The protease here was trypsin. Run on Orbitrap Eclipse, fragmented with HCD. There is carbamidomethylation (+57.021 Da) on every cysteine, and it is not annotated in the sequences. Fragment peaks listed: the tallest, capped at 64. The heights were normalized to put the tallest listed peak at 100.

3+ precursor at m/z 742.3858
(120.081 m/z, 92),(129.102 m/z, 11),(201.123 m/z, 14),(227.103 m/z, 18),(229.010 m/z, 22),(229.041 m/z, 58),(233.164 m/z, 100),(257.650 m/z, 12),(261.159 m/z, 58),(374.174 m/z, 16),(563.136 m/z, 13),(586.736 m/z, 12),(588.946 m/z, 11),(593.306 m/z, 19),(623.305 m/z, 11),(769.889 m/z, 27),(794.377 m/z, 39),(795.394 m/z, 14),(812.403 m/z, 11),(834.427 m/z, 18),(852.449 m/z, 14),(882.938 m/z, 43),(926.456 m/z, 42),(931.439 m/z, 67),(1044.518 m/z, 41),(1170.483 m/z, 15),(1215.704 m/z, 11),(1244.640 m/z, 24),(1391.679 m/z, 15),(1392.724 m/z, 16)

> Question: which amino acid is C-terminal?
R (arginine).

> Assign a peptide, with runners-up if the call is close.
FLISPEFFTVLHSNPSAYR
P(correct): 0.99
Alternative assignments: n/a

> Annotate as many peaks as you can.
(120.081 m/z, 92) [immonium F],(129.102 m/z, 11) [none],(201.123 m/z, 14) [internal IS],(227.103 m/z, 18) [internal PE],(229.010 m/z, 22) [none],(229.041 m/z, 58) [none],(233.164 m/z, 100) [a2+],(257.650 m/z, 12) [none],(261.159 m/z, 58) [b2+],(374.174 m/z, 16) [none],(563.136 m/z, 13) [none],(586.736 m/z, 12) [none],(588.946 m/z, 11) [none],(593.306 m/z, 19) [y5+],(623.305 m/z, 11) [none],(769.889 m/z, 27) [y13++],(794.377 m/z, 39) [y7+],(795.394 m/z, 14) [none],(812.403 m/z, 11) [none],(834.427 m/z, 18) [b7+],(852.449 m/z, 14) [none],(882.938 m/z, 43) [y15++],(926.456 m/z, 42) [y16++],(931.439 m/z, 67) [y8+],(1044.518 m/z, 41) [y9+],(1170.483 m/z, 15) [none],(1215.704 m/z, 11) [none],(1244.640 m/z, 24) [y11+],(1391.679 m/z, 15) [y12+],(1392.724 m/z, 16) [none]

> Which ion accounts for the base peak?
The m/z 233.164 peak is a2+, meaning the first 2 residues (FL), charge 1+, minus CO.

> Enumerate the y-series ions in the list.
y5, y7, y8, y9, y11, y12, y13, y15 and y16.

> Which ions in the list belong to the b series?
b2 and b7.